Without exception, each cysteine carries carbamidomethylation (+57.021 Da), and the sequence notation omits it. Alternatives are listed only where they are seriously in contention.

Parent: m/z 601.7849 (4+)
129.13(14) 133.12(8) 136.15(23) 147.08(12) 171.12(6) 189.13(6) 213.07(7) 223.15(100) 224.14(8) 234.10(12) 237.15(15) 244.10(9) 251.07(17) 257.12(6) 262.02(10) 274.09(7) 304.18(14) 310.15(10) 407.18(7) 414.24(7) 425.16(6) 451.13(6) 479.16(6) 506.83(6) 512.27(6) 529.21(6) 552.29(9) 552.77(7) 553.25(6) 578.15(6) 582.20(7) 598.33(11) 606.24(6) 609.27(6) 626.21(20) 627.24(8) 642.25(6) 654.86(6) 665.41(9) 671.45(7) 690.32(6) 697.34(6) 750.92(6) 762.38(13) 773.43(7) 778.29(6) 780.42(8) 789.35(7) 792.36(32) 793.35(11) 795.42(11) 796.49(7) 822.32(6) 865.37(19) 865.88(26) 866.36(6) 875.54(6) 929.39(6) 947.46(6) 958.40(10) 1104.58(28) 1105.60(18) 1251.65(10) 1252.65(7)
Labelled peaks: 129.13 y1-H2O; 136.15 immonium Y; 147.08 y1; 223.15 a2; 251.07 b2; 310.15 y2; 512.27 b4; 552.29 y4; 552.77 y9^2; 665.41 y5; 690.32 b11-H2O^2; 762.38 y6-H2O; 780.42 y6; 865.88 y14^2; 947.46 y15^2; 1104.58 y9; 1105.60 y9+i; 1251.65 y10; 1252.65 y10+i
Possible peptides:
1) SYCTYPDEHFPVKDLEIYK | 0.99
Monoisotopic mass: 2403.1093 Da | Precursor mass error: +0.5 ppm | Matched intensity: 46% | Bonds covered: 10 of 18 | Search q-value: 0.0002 | Protein: Peptidase M14, carboxypeptidase A (Tery_2921, Q110I7) | Measured neutral mass: 2403.110 Da | Order not fixed by the main ion series: S1-Y2, C3-T4, P6-H9, P11-K13, E16-I17

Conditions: The sample was sourced from Trichodesmium erythraeum IMS101. Experimental condition: strain: IMS101. Cleavage enzyme: trypsin. Spectra from Orbitrap Fusion. Fragment masses are of low resolution, good to about 0.5 m/z.